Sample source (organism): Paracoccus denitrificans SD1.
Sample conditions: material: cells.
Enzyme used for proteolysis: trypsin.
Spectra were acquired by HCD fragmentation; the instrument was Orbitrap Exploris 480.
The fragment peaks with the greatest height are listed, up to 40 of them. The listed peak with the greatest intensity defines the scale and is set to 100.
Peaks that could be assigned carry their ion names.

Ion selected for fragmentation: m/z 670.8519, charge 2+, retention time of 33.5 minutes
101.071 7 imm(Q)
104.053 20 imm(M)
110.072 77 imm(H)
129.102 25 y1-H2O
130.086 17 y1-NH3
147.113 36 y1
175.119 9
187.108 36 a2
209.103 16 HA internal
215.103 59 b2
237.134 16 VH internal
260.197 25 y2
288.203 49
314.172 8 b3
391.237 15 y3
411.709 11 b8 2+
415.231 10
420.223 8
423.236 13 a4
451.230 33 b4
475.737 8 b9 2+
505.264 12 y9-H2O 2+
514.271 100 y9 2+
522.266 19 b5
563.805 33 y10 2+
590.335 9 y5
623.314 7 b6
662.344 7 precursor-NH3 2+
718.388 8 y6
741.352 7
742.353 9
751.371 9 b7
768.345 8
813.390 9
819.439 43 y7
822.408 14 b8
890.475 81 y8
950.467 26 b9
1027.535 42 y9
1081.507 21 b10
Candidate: DVVHATQAQMLK
P(correct): 0.99
PTMs: none
Elemental formula: C57H97N17O18S
Error: -1.9 ppm
Share of listed intensity explained: 89%
Backbone bonds with an ion: 10 of 11
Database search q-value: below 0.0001
Protein's organism: Paracoccus denitrificans
Observed mass: 1339.689 Da
Order not fixed by the main ion series: D1-V2